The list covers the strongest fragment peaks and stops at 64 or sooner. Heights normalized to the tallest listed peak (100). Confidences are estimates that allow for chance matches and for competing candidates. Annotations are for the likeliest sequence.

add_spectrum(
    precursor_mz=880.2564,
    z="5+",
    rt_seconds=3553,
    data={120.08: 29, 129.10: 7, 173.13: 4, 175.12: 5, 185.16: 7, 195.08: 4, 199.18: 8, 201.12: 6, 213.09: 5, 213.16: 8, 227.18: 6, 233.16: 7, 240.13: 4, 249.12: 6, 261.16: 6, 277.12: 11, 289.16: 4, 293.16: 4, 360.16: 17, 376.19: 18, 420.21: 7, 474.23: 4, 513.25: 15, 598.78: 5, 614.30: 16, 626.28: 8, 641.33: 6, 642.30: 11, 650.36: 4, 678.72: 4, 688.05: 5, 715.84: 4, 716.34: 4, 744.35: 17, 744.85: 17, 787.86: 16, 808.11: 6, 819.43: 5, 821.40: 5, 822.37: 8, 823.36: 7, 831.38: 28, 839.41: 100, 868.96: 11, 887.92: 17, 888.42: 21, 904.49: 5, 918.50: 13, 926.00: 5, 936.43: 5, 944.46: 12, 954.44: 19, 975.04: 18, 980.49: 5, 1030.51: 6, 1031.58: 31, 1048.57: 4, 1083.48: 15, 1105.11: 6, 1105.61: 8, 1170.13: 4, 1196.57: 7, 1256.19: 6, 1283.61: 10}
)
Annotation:
ion	m/z
y1 +R	175.12
y2 +N	289.16
y3 +S	376.19
y4 +H	513.25
y5 +T	614.30
y7 +PQ	839.41
y7²⁺	420.21
y8 +D	954.44
y9 +E	1083.48
y10 +L	1196.57
y10²⁺	598.78
y11²⁺ +S	642.30
y12²⁺ +F	715.84
y13²⁺ +G	744.35
y14²⁺ +S	787.86
y15²⁺ +S	831.38
y16²⁺ +L	887.92
y17²⁺ +L	944.46
y19²⁺ +TA	1030.51
b2 +(pyro)-QK	240.13
b6	626.28
b12²⁺	641.33
b15²⁺ +KDL	819.43
b16²⁺ +V	868.96
b17²⁺ +V	918.50
b18²⁺ +L	975.04
b18³⁺	650.36
b19²⁺ +L	1031.58
b19³⁺	688.05
b20²⁺ +F	1105.11
b31³⁺	1105.61
y7-H2O	821.40
y8-H2O	936.43
b3-H2O	293.16
internal LS-CO	173.13
internal LV-CO	185.16
internal LL-CO	199.18
internal LS	201.12
internal DP	213.09
internal LV	213.16
internal LL	227.18
internal LF-CO	233.16
internal FE-CO	249.12
internal LF	261.16
internal FE	277.12
F immonium	120.08
y12²⁺+i	716.34
y13²⁺+i	744.85
y16²⁺+i	888.42
Candidates, best first: {"(pyro)-QKAEADKNDKAVKDLVVLLFETALLSSGFSLEDPQTHSNR": 0.99}
Molecular formula: C193H310N52O65
Matched intensity: 86%
Bonds covered: 26 of 39
Protein: Heat shock protein HSP 90-beta (HSP90AB1, P08238)
Species: Homo sapiens
Precursor neutral mass: 4396.246 Da

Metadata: The sample derives from Homo sapiens. The protease used was trypsin. The fragmentation method was HCD.